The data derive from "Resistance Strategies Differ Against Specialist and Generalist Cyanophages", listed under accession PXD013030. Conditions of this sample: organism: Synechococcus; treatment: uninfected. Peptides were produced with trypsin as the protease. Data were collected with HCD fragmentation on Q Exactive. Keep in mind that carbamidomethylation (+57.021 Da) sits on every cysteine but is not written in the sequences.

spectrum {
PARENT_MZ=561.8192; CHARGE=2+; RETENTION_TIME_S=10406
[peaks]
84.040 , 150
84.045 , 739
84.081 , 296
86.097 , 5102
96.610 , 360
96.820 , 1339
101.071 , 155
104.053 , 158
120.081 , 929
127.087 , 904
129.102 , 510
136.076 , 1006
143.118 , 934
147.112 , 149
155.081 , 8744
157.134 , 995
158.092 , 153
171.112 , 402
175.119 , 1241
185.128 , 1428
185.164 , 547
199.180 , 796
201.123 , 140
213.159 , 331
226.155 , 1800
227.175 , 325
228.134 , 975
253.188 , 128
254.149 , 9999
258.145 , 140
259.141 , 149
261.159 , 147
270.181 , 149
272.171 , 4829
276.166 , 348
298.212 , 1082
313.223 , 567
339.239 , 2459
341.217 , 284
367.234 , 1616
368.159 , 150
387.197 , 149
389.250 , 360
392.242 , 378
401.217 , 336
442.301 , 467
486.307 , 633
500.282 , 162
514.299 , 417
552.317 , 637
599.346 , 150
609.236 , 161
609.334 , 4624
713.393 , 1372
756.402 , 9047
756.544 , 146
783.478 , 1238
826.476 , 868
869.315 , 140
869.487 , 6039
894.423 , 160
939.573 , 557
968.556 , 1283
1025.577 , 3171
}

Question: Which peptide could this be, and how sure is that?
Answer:
1. PGVIFGYLTR, 0.99

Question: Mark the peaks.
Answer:
86.10	immonium L/I
120.08	immonium F
127.09	a2
136.08	immonium Y
155.08	b2
158.09	y1-NH3
175.12	y1
185.16	int VI-CO
213.16	int VI
226.16	a3
254.15	b3
259.14	y2-NH3
261.16	int IF
270.18	int GVI
276.17	y2
339.24	a4
367.23	b4
368.16	int FGY
389.25	y3
486.31	a5
514.30	b5
552.32	y4
609.33	y5
756.40	y6
869.49	y7
968.56	y8
1025.58	y9

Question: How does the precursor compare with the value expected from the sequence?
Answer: Expected m/z 561.8189; deviation +0.5 ppm.

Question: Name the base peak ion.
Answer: The peak at m/z 254.149 comes from b3, that is, the first 3 residues (PGV), charge 1+.

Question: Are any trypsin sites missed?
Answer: There are none.

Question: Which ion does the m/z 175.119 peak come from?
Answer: It is y1 at m/z 175.119: the last residue (R), charge 1+.